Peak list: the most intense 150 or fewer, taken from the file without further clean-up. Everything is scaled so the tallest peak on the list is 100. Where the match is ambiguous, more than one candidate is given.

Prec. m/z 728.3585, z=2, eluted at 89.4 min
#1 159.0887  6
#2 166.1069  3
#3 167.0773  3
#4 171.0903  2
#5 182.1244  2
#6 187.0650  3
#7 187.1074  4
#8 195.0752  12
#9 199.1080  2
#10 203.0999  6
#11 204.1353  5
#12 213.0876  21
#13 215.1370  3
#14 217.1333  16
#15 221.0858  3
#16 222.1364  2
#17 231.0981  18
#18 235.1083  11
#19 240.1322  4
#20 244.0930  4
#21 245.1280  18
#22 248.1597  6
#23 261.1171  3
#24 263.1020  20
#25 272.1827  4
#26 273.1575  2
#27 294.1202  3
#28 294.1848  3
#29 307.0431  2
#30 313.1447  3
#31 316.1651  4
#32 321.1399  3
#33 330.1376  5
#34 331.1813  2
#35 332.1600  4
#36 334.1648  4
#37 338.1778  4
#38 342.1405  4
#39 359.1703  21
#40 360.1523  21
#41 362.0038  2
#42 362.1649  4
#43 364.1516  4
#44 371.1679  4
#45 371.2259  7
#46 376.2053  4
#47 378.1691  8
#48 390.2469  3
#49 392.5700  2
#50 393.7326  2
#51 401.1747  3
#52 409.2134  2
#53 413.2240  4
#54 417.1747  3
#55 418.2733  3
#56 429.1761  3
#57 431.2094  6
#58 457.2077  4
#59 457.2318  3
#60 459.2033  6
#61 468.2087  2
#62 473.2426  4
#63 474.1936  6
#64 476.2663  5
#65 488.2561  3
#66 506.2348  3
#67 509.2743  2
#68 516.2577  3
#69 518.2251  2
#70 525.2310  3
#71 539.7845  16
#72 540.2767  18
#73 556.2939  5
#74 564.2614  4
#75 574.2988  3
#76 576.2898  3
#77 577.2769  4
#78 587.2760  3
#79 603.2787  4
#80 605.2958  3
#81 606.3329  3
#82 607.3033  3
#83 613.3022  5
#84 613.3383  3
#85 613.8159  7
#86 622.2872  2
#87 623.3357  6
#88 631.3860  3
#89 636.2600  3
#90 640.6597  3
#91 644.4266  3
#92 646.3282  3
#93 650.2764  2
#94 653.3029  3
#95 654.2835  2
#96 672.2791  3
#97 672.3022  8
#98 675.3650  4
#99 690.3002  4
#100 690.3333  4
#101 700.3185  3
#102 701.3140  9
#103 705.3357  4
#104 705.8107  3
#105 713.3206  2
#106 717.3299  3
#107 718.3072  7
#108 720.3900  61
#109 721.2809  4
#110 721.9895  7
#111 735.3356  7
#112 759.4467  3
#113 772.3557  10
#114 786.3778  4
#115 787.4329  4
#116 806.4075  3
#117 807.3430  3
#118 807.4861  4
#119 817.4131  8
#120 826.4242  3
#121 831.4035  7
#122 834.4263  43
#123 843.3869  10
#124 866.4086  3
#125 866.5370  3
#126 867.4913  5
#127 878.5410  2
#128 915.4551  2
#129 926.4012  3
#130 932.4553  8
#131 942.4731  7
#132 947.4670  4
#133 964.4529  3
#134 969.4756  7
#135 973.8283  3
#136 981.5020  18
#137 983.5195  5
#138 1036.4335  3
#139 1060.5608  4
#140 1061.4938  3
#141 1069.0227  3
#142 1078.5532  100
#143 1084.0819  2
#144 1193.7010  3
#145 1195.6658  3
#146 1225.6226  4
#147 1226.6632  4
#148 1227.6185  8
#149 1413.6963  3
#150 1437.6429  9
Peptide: ETFPFNPFDLTK
Est. probability: 0.99
Elemental formula: C70H98N14O20
Theoretical neutral mass: 1454.7082 Da
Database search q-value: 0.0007
Taxon: Rattus norvegicus
Observed mass: 1454.702 Da
Cleavage: one end was not made by the enzyme
Residues whose order the peaks leave open: E1-T2, D9-L10, T11-K12
Fragment assignments: 248.1597 -> y2, 476.2663 -> y4, 623.3357 -> y5, 720.3900 -> y6, 834.4263 -> y7, 981.5020 -> y8, 1078.5532 -> y9, 539.7845 -> y9++, 1225.6226 -> y10, 613.3022 -> y10++, 231.0981 -> b2, 378.1691 -> b3, 622.2872 -> b5, 817.4131 -> y7-NH3, 409.2134 -> y7-NH3++, 1060.5608 -> y9-H2O, 213.0876 -> b2-H2O, 360.1523 -> b3-H2O, 457.2077 -> b4-H2O, 718.3072 -> b6-H2O, 203.0999 -> a2, 215.1370 -> internal LT, 217.1333 -> internal FP-CO, 235.1083 -> internal FD-CO, 245.1280 -> internal FP, 263.1020 -> internal FD, 359.1703 -> internal PFN, 474.1936 -> internal NPFD, 506.2348 -> internal FPFN

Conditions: The sample derives from Rattus norvegicus. Liver tissue homogenized and lyophilized; bile after 6 h perfusion; FASP digestion and desalting; nanoHPLC (UltiMate 3000) coupled to ESI-QTOF Impact II; ProteinScape label-free quantification, emPAI for bile. Experimental condition: strain: Sprague-Dawley; material: liver tissue. Protease: trypsin. What were the spectra measured on? impact II.